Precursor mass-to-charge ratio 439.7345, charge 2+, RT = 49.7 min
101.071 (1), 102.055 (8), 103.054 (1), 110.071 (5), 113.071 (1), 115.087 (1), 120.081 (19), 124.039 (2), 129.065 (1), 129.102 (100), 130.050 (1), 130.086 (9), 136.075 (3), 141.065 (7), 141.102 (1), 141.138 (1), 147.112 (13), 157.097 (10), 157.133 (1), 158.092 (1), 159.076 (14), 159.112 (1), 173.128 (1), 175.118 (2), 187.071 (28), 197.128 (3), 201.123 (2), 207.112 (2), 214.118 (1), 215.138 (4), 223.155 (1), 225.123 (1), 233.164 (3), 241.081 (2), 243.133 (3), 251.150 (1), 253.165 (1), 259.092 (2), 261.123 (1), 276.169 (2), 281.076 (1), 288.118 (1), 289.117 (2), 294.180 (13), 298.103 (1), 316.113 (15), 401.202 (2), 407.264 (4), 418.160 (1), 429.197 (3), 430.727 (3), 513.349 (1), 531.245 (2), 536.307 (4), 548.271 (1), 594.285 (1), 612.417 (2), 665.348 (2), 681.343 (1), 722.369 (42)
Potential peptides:
* GVGEELFK [0.99]
Error: -0.1 ppm; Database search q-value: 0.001; Residues the ladder does not order: G1-V2
Assignments: {"y1": 147.112, "y2": 294.180, "y3": 407.264, "y4": 536.307, "y5": 665.348, "y6": 722.369, "b2": 157.097, "b3": 214.118, "y1-NH3": 130.086, "y2-H2O": 276.169, "a2": 129.102, "precursor-H2O^2+": 430.727, "internal GE-CO": 159.076, "internal GE": 187.071, "internal EL-CO": 215.138, "internal EL-H2O": 225.123, "internal EE-H2O": 241.081, "internal EL": 243.133, "internal EE": 259.092, "internal GEE-H2O": 298.103, "internal GEE": 316.113, "internal GEEL": 429.197, "imm(E)": 102.055, "imm(F)": 120.081}

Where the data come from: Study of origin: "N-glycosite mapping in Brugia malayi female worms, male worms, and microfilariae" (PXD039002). Sample source (organism): Brugia malayi. Sample conditions: material: microfilariae; time: microfilariae; treatment: PNGase F deglycosylation in 18O water; extract: total tryptic peptides (no enrichment). The proteins had been digested by trypsin. Precursors were fragmented using HCD; instrument: Q Exactive.